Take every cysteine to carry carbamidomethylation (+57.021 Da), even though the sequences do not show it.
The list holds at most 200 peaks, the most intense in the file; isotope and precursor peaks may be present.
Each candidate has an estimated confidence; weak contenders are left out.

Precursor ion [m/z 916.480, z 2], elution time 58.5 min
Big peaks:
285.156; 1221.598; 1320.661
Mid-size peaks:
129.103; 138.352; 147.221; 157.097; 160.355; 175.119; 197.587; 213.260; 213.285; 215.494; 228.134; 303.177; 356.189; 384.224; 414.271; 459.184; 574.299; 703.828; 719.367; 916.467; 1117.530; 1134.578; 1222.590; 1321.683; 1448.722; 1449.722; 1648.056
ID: GVQVQVSTSNISSLEGAR, firm, 99%
Modifications: none; Chemical formula: C75H130N24O29; Calculated monoisotopic mass: 1830.9436 Da; Share of listed intensity explained: 62%; Protein: Fatty acid synthase (FASN, P49327); Protein positions: 1936-1953; Neutral mass: 1830.945 Da
Assigned peaks:
129.103 → a2
157.097 → b2
175.119 → y1
228.134 → internal-VQ
285.156 → b3
303.177 → y3
356.189 → internal-QVQ
384.224 → b4
719.367 → y7
1117.530 → y11-NH3
1134.578 → y11
1221.598 → y12
1320.661 → y13
1448.722 → y14
1449.722 → y14 M+1

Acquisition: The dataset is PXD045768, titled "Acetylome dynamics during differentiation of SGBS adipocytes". Sample species: Homo sapiens. The peptides result from digestion with trypsin. Analysis was carried out on Q Exactive HF.